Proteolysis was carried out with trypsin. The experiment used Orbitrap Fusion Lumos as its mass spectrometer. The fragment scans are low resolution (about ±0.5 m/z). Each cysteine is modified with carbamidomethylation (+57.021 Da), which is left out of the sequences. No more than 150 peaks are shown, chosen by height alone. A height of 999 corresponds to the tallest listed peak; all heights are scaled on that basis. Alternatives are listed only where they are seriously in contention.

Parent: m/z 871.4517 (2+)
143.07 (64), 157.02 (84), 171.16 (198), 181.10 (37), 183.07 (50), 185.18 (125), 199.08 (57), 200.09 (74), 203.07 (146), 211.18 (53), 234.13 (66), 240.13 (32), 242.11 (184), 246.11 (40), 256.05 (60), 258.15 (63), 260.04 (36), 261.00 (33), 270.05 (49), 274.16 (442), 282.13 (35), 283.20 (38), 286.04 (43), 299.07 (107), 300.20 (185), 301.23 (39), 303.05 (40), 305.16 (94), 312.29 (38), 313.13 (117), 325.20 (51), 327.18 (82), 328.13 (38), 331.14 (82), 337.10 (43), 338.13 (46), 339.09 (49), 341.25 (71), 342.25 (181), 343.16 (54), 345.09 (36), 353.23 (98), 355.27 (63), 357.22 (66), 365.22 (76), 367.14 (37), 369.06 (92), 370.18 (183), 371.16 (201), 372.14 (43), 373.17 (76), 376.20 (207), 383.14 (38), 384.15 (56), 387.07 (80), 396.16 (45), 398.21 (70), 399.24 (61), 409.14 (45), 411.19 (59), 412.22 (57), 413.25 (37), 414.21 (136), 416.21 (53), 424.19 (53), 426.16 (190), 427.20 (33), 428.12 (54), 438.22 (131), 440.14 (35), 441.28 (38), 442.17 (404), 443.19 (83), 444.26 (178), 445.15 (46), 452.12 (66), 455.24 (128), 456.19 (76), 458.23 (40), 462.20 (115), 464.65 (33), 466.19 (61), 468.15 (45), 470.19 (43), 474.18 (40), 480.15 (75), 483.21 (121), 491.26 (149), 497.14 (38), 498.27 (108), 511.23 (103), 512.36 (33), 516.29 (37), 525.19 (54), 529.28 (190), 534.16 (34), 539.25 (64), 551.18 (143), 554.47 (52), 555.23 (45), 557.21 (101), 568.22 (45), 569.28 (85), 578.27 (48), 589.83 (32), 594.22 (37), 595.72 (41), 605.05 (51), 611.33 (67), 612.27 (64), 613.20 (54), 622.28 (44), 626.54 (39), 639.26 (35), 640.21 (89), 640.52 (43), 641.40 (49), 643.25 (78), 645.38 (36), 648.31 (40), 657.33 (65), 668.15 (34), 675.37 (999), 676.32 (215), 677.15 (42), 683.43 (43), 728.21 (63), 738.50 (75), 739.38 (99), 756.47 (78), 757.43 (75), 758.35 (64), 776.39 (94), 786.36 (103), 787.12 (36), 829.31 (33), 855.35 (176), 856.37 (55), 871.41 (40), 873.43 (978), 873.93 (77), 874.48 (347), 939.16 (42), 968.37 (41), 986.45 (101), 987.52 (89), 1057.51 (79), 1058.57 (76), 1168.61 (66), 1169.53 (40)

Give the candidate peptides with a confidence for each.
SDALGLQAIPTPSDAASK [0.99]

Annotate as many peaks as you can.
234.13 (y2) | 305.16 (y3) | 376.20 (y4) | 491.26 (y5) | 578.27 (y6) | 675.37 (y7) | 776.39 (y8) | 986.45 (y10) | 1057.51 (y11) | 203.07 (b2) | 274.16 (b3) | 387.07 (b4) | 444.26 (b5) | 557.21 (b6) | 756.47 (b8) | 1168.61 (y12-NH3) | 256.05 (b3-H2O) | 426.16 (b5-H2O) | 539.25 (b6-H2O) | 739.38 (b8-NH3) | 246.11 (a3) | 416.21 (a5) | 529.28 (a6 or y11++) | 427.20 (b5-H2O isotope) | 445.15 (b5 isotope) | 676.32 (y7 isotope) | 1169.53 (y12-NH3 isotope)

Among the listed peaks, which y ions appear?
y2, y3, y4, y5, y6, y7, y8, y10 and y11.

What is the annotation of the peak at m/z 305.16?
m/z 305.16 is assigned as y3, that is, the last 3 residues (ASK), charge 1+.